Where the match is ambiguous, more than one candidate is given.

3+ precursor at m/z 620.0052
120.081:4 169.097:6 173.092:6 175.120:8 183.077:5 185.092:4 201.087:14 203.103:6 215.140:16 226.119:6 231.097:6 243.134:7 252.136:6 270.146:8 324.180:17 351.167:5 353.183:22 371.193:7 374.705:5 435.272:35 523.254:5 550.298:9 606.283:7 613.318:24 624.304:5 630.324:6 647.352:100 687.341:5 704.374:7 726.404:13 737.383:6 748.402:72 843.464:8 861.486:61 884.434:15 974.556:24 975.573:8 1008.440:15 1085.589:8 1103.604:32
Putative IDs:
1) EAAPATTIEILTPDFLR [high, 99%]
Theoretical neutral mass: 1856.9884 Da
Bond coverage: 9 of 16
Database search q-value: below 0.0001
Protein match: Lipoyl synthase (lipA, Q57D15)
Organism: Brucella abortus
Neutral mass: 1856.994 Da
Order taken from the database: E1-A2, A3-I8, F15-L16
Assignments:
y1: 175.12
y3: 435.27
y4: 550.30
y5: 647.35
y5++: 324.18
y6: 748.40
y6++: 374.71
y7: 861.49
y8: 974.56
y9: 1103.60
b2: 201.09
b9: 884.43
y5-NH3: 630.32
y7-H2O: 843.46
y9-H2O: 1085.59
b2-H2O: 183.08
b4-H2O: 351.17
b6-H2O: 523.25
b7-H2O: 624.30
b8-H2O: 737.38
a2: 173.09
internal AP: 169.10
internal TT-H2O: 185.09
internal TT: 203.10
internal TI: 215.14
internal IE: 243.13
internal PAT-H2O: 252.14
internal PAT: 270.15
internal PATT: 371.19
internal PATTIE: 613.32
F immonium: 120.08

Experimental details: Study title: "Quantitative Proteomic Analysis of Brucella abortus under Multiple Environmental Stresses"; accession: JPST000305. This sample is of Brucella abortus origin. The sample: strain: 104-M; material: cells. The enzyme used for digestion was trypsin. Data were collected on Q Exactive.